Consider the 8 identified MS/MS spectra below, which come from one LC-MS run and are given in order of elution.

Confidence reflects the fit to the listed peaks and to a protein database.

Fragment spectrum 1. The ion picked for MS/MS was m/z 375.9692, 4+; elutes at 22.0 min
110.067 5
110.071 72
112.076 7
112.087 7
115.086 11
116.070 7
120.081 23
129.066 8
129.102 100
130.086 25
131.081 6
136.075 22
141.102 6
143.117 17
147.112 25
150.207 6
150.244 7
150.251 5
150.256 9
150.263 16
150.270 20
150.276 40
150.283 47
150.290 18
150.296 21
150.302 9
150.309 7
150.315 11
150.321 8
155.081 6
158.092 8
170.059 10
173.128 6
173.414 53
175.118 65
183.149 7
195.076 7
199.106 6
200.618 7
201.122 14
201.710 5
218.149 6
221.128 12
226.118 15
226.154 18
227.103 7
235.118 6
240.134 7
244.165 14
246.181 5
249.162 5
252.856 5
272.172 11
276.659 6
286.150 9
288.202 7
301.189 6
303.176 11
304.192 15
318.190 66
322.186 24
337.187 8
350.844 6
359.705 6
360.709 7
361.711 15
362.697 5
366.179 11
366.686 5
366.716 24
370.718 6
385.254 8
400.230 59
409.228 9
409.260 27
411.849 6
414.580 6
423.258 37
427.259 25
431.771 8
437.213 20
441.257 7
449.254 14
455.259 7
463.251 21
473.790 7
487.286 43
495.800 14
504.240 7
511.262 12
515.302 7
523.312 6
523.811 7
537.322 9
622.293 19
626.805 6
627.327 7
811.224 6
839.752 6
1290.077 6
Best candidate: RRPPQPIQQPQR (very strong, 99%)
Intensity explained: 23%
Bonds covered: 7 of 11
Matched peaks:
* 112.087 = Imm-R-17
* 158.092 = y(1)-17
* 175.118 = y(1)
* 200.618 = y(3)^2
* 286.150 = y(2)-17
* 303.176 = y(2)
* 318.190 = b(5)^2
* 366.716 = b(6)^2
* 400.230 = y(3)
* 423.258 = b(7)^2
* 487.286 = b(8)^2
* 511.262 = y(4)-17

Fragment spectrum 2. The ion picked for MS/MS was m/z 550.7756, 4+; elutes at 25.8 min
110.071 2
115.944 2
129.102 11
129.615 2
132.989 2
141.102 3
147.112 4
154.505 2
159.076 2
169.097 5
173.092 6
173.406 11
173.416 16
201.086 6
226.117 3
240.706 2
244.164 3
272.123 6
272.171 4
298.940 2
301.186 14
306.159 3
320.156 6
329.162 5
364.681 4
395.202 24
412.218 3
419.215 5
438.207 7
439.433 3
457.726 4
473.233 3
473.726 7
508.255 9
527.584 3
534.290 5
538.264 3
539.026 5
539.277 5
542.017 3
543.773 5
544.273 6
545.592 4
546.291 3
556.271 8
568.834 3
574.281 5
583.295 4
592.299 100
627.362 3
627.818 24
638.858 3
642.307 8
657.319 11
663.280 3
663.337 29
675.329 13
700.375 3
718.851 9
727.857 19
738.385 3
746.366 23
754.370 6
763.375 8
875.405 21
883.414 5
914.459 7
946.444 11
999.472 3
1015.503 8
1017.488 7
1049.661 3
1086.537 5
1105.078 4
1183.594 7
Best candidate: KGEGTTTAEAAPATGSKPDEPGK (very strong, 99%)
Intensity explained: 78%
Bonds covered: 13 of 22
Matched peaks:
* 129.102 = y(1)-18
* 147.112 = y(1)
* 159.076 = int. GT
* 169.097 = b(2)-17
* 173.092 = int. TA
* 201.086 = int. AE
* 272.123 = int. AEA
* 301.186 = y(3)
* 329.162 = b(7)-18^2
* 364.681 = b(8)-18^2
* 395.202 = y(12)^3
* 412.218 = y(4)-18
* 438.207 = b(9)^2
* 473.233 = b(5)
* 473.726 = b(10)^2
* 508.255 = y(10)^2
* 543.773 = y(11)^2
* 544.273 = y(11)^2 M+1
* 546.291 = a(6)
* 556.271 = b(6)-18
* 574.281 = b(6)
* 583.295 = y(12)-18^2
* 592.299 = y(12)^2
* 627.818 = y(13)^2
* 642.307 = y(6)
* 657.319 = b(7)-18
* 663.337 = y(14)^2
* 675.329 = b(7)
* 718.851 = y(15)-18^2
* 727.857 = y(15)^2
* 746.366 = b(8)
* 754.370 = y(16)-18^2
* 763.375 = y(16)^2
* 875.405 = b(9)
* 914.459 = y(9)
* 946.444 = b(10)
* 999.472 = b(11)-18
* 1015.503 = y(10)
* 1017.488 = b(11)
* 1086.537 = y(11)
* 1183.594 = y(12)

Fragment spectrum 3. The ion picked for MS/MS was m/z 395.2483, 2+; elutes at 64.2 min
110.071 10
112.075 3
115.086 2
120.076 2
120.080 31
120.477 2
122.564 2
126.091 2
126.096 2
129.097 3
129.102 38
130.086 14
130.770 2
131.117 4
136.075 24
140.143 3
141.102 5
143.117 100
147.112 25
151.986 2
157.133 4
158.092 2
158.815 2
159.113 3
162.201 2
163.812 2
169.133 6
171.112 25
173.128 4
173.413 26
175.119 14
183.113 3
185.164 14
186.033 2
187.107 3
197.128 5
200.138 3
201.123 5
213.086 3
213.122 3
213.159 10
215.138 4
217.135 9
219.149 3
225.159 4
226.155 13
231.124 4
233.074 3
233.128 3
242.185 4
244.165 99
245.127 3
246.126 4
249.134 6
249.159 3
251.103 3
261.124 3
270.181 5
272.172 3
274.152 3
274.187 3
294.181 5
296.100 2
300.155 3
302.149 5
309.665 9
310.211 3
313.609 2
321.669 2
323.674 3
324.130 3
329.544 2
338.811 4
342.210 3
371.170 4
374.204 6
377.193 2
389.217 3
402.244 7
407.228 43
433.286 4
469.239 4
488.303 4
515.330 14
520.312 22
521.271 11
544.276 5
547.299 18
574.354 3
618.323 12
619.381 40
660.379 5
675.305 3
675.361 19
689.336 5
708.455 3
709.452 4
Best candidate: GLVIYPK (very strong, 98%)
Intensity explained: 55%
Bonds covered: 5 of 6
Matched peaks:
* 129.102 = y(1)-18
* 130.086 = y(1)-17
* 136.075 = Imm-Y
* 143.117 = a(2)
* 147.112 = y(1)
* 171.112 = b(2)
* 185.164 = int. LV-28
* 213.159 = int. LV
* 226.155 = y(2)-18
* 233.128 = int. YP-28
* 242.185 = a(3)
* 244.165 = y(2)
* 261.124 = int. YP
* 270.181 = b(3)
* 374.204 = int. IYP
* 389.217 = y(3)-18
* 407.228 = y(3)
* 520.312 = y(4)
* 619.381 = y(5)

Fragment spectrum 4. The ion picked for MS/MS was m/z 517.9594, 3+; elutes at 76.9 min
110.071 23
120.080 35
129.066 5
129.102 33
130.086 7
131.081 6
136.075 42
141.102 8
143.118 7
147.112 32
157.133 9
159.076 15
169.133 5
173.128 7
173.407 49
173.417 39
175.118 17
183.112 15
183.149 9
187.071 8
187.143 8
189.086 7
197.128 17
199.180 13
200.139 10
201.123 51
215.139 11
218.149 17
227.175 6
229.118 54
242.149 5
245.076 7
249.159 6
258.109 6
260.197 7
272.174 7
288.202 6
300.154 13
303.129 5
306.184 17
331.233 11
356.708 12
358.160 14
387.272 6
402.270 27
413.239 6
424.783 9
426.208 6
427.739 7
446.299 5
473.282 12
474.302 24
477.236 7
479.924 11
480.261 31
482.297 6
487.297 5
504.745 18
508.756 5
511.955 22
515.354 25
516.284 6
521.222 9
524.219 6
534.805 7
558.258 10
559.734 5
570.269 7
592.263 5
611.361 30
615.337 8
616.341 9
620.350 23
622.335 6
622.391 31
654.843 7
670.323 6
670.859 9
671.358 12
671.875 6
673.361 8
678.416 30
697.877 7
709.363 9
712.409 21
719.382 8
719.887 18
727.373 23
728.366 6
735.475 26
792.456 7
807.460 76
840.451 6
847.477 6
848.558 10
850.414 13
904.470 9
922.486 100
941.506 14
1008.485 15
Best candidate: GRPDLSTLTHSIVR (very strong, 99%)
Intensity explained: 15%
Bonds covered: 7 of 13
Matched peaks:
* 110.071 = Imm-H
* 175.118 = y(1)
* 306.184 = y(5)^2
* 356.708 = y(6)^2
* 387.272 = y(3)
* 426.208 = b(4)
* 474.302 = y(4)
* 511.955 = parent-18^3
* 611.361 = y(5)
* 709.363 = b(7)-18
* 712.409 = y(6)
* 727.373 = b(7)
* 840.451 = b(8)
* 941.506 = b(9)

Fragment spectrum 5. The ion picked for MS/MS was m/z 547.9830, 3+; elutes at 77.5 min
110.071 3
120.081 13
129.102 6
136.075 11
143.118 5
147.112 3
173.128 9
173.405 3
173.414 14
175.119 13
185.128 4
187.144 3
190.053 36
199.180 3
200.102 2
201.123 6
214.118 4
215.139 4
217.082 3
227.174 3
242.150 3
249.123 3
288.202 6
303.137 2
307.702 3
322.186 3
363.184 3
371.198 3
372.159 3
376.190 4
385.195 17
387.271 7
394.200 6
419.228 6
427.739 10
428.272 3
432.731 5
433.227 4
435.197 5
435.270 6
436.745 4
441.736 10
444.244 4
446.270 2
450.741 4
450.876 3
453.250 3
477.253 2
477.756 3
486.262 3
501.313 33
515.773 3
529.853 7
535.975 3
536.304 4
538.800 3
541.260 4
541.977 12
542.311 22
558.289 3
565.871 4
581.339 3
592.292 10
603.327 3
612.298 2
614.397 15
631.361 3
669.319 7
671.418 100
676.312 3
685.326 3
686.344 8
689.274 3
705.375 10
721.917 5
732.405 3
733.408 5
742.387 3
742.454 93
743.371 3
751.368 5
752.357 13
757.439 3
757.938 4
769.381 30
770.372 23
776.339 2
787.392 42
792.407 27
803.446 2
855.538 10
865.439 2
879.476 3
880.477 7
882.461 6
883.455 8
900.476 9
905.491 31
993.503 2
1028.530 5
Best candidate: QAARMAASLGRQLLR (very strong, 98%)
Intensity explained: 37%
Bonds covered: 7 of 14
Matched peaks:
* 175.119 = y(1)
* 200.102 = b(2)
* 288.202 = y(2)
* 385.195 = b(8)-18^2
* 394.200 = b(8)^2
* 428.272 = y(7)^2
* 441.736 = b(9)-18^2
* 450.741 = b(9)^2
* 541.260 = b(5)-17
* 541.977 = parent-18^3
* 542.311 = parent-17^3
* 558.289 = b(5)
* 612.298 = b(6)-17
* 721.917 = y(13)^2
* 742.454 = y(6)
* 757.439 = y(14)^2
* 757.938 = y(14)^2 M+1
* 769.381 = b(8)-18
* 770.372 = b(8)-17
* 787.392 = b(8)
* 855.538 = y(7)
* 882.461 = b(9)-18
* 883.455 = b(9)-17
* 900.476 = b(9)

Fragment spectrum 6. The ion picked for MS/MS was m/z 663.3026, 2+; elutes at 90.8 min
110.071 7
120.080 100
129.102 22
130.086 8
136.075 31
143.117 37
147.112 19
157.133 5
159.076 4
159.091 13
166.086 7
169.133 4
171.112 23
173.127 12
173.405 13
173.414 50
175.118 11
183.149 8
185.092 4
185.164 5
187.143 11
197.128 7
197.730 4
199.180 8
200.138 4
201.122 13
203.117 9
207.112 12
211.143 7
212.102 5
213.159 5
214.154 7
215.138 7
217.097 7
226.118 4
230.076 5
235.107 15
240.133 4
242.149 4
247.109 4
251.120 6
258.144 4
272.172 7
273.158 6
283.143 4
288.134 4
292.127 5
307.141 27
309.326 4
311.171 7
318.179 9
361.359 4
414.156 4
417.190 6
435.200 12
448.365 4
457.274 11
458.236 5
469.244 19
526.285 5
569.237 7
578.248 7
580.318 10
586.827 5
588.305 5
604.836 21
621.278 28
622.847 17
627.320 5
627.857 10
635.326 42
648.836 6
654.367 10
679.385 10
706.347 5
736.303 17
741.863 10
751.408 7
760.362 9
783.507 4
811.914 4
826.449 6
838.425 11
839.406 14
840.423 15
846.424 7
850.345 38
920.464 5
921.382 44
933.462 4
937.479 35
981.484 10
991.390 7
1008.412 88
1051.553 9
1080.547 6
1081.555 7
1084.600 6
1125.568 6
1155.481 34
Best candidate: GLFSANDWQC[Carbamidomethyl]K (very strong, 99%)
Intensity explained: 47%
Bonds covered: 9 of 10
Matched peaks:
* 120.080 = Imm-F
* 129.102 = y(1)-18
* 130.086 = y(1)-17
* 143.117 = a(2)
* 147.112 = y(1)
* 159.076 = int. SA
* 159.091 = Imm-W
* 171.112 = b(2)
* 207.112 = int. FS-28
* 217.097 = int. FS-18
* 230.076 = int. ND
* 235.107 = int. FS
* 307.141 = y(2)
* 318.179 = b(3)
* 417.190 = y(3)-18
* 435.200 = y(3)
* 458.236 = b(5)-18
* 569.237 = y(9)-18^2
* 578.248 = y(9)^2
* 621.278 = y(4)
* 736.303 = y(5)
* 850.345 = y(6)
* 921.382 = y(7)
* 991.390 = y(8)-17
* 1008.412 = y(8)
* 1155.481 = y(9)
Another precursor seems to contribute: TIDAHGLMVLPGGVDVHTR/3 at m/z 663.35, with y(1) 175.118, b(2) 215.138, y(5) 627.320, b(8) 839.406, y(8) 840.423, y(9) 937.479, b(10) 1051.553

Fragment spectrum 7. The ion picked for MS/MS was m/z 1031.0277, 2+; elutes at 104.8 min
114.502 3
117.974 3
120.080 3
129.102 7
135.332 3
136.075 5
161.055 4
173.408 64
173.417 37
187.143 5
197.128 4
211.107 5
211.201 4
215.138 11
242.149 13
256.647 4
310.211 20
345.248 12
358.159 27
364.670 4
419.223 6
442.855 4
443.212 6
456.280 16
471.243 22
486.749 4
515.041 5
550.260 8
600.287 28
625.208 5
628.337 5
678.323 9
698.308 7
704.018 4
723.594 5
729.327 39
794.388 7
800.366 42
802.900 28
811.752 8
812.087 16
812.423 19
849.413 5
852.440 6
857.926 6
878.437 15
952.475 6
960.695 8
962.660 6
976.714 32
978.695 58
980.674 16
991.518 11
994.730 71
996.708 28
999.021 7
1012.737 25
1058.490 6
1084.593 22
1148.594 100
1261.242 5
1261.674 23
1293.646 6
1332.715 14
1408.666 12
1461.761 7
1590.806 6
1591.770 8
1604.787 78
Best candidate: [Acetyl]-SVELEEALPVTTAEGM[Oxidation]AKK (strong, 90%)
Intensity explained: 35%
Bonds covered: 7 of 18
Matched peaks:
* 129.102 = y(1)-18
* 211.107 = b(2)-18
* 310.211 = int. LPV
* 358.159 = b(3)
* 443.212 = int. LEEA
* 471.243 = b(4)
* 600.287 = b(5)
* 729.327 = b(6)
* 800.366 = b(7)
* 852.440 = y(16)^2
* 952.475 = y(9)
* 999.021 = parent-64^2
* 1084.593 = y(11)-64
* 1148.594 = y(11)
* 1261.674 = y(12)
* 1293.646 = b(12)-18
* 1332.715 = y(13)
* 1461.761 = y(14)
* 1590.806 = y(15)
Another precursor seems to contribute: LTLQPVDNSTISLQMGTNK/2 at m/z 1030.54, with b(2) 215.138, y(4) 419.223, b(4) 456.280, y(5) 550.260, y(6) 678.323, y(8) 878.437, y(9) 991.518, y(13) 1408.666, y(15) 1604.787

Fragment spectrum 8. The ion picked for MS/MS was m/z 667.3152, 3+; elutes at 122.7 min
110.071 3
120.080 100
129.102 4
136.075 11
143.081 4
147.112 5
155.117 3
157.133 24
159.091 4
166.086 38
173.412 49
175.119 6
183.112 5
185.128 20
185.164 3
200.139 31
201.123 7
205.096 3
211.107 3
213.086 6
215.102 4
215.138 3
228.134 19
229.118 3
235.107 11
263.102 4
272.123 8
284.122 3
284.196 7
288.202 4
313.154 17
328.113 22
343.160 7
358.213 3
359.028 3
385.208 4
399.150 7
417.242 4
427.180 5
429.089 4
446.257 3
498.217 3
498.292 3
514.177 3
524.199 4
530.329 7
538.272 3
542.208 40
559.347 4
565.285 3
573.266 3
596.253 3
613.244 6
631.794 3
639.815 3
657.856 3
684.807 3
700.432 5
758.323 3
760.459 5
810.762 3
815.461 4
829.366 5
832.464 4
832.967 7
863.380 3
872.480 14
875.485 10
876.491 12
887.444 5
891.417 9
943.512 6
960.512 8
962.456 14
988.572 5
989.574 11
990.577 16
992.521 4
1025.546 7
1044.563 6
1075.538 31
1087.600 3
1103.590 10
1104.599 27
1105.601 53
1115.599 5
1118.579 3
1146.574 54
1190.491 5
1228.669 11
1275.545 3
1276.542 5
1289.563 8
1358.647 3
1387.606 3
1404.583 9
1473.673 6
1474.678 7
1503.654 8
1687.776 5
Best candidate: AIVEYRDLDAPDDVDFF (very strong, 99%)
Intensity explained: 42%
Bonds covered: 9 of 16
Matched peaks:
* 120.080 = Imm-F
* 136.075 = Imm-Y
* 157.133 = a(2)
* 166.086 = y(1)
* 185.128 = b(2)
* 284.122 = int. DAP
* 284.196 = b(3)
* 313.154 = y(2)
* 328.113 = int. PDD
* 399.150 = int. DAPD
* 427.180 = int. PDDV
* 538.272 = b(9)^2
* 542.208 = int. PDDVD
* 960.512 = b(8)
* 1075.538 = b(9)
* 1118.579 = a(10)
* 1146.574 = b(10)
* 1358.647 = b(12)
* 1473.673 = b(13)
* 1474.678 = b(13) M+1
* 1687.776 = b(15)

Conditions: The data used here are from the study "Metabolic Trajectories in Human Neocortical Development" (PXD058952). Taxon: Homo sapiens. The digesting enzyme was trypsin. Instrument: Orbitrap Fusion; fragmentation: HCD.